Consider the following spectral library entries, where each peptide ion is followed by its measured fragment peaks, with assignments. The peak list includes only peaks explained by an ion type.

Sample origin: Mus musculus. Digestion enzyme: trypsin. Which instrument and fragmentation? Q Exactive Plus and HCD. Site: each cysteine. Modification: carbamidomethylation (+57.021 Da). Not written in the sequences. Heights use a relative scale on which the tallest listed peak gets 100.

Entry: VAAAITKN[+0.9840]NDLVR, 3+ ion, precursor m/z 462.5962
- 731.365	100 [y6]
- 175.119	81 [y1]
- 143.117	74 [a2]
- 171.112	62 [b2]
- 960.507	51 [y8]
- 616.339	47 [y5]
- 859.462	31 [y7]
- 214.118	30 [AAA internal]
- 387.270	22 [y3]
- 643.854	19 [y12++]
- 242.149	19 [b3]
- 480.757	19 [y8++]
- 608.336	18 [y11++]
- 458.260	14 [ITKN[+0.9840] internal]
- 430.233	14 [y7++]
Assignment confidence: probable, 95%